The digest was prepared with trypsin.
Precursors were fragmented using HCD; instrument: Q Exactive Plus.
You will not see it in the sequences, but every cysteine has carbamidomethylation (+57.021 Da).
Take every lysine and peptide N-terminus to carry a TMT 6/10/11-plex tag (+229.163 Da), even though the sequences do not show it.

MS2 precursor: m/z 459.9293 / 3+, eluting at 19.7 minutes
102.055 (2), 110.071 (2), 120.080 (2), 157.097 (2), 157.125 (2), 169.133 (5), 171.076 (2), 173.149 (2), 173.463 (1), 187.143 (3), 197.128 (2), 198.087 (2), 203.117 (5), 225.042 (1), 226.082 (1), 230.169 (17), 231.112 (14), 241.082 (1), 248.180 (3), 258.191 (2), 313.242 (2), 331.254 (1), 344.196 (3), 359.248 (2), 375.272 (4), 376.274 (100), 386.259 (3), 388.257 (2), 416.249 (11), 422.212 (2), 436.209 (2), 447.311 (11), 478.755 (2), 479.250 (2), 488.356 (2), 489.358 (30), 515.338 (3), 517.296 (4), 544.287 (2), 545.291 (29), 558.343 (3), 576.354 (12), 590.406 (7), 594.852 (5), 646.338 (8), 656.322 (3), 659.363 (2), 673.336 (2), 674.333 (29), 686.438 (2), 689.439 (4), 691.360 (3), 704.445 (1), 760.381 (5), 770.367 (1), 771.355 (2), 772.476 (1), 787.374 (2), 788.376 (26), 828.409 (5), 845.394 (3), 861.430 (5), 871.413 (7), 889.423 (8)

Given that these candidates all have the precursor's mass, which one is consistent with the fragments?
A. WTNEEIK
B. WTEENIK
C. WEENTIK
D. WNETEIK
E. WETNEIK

C, i.e. WEENTIK. b and y ions matched: 6 for A, 6 for B, 9 for C, 5 for D and 7 for E.

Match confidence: almost certain, 99%
Peaks accounted for:
102.055: E immonium
230.169: intact tag
359.248: y1-NH3
376.274: y1
388.257: a1
416.249: b1
489.358: y2
517.296: a2
545.291: b2
590.406: y3
646.338: a3
656.322: b3-H2O
674.333: b3
686.438: y4-H2O
704.445: y4
760.381: a4
770.367: b4-H2O
771.355: b4-NH3
788.376: b4
861.430: a5
871.413: b5-H2O
889.423: b5